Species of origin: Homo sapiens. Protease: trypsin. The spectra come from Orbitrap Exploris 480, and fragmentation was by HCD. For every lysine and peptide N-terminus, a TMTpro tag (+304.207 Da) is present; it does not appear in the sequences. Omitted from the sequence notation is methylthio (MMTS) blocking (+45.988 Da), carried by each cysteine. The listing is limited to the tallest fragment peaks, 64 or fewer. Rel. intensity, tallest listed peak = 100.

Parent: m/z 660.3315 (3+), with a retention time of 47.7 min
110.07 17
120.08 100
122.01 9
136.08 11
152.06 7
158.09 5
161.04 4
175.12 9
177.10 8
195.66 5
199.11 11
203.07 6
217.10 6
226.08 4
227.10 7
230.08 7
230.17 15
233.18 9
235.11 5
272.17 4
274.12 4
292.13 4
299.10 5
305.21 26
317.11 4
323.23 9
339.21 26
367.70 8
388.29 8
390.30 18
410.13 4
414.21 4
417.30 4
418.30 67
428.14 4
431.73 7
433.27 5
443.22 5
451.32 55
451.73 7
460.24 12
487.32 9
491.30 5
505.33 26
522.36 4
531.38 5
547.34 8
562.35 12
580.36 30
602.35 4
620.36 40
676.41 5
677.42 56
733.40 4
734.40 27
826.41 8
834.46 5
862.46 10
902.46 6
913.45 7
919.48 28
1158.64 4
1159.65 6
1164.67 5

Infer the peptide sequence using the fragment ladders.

In neutral form, the 3+ precursor at m/z 660.3315 has a mass of 1977.973 Da.

y series from the C-terminal end, starting value H2O + H+ (19.018):
y1 451.32: +432.30 = K(+304.21)
y2 580.36: +129.04 = E
y3 677.42: +97.06 = P
y4 826.41: +148.99 = C(+45.99)
y5 913.45: +87.04 = S
Going from the last y ion to the whole peptide (MH+): 1065.53 = a gap, left open

Stepping through the b ions from the N-terminus, beginning from a proton (1.007):
b1 418.30: +417.29 = L/I with the terminal +304.21
b2 505.33: +87.03 = S
b3 620.36: +115.03 = D
b4 734.40: +114.04 = N
b5 862.46: +128.06 = Q
b6 919.48: +57.02 = G

Given the precursor mass, the b ion at 919.48 and the y ion at 913.45 break bonds that are 147.06 apart: F

The matching sequence is ISDNQGFSCPEK, which has a calculated mass of 1977.979 Da. Caveat: nothing in these steps tells L from I.

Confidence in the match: firm, 99%
Assignments: imm(F) (120.08) | int. PE-CO (199.11) | int. SD (203.07) | int. FS-H2O (217.10) | int. PE (227.10) | int. DN (230.08) | int. FS (235.11) | int. GFS-H2O (274.12) | int. GFS (292.13) | int. SDN-H2O (299.10) | whole tag (305.21) | int. SDN (317.11) | y3²⁺ (339.21) | a1 (390.30) | b1 (418.30) | y1 (451.32) | b2-H2O (487.32) | b2 (505.33) | y2-H2O (562.35) | y2 (580.36) | b3-H2O (602.35) | b3 (620.36) | y3 (677.42) | b4 (734.40) | y4 (826.41) | a5 (834.46) | b5 (862.46) | b6-NH3 (902.46) | y5 (913.45) | b6 (919.48)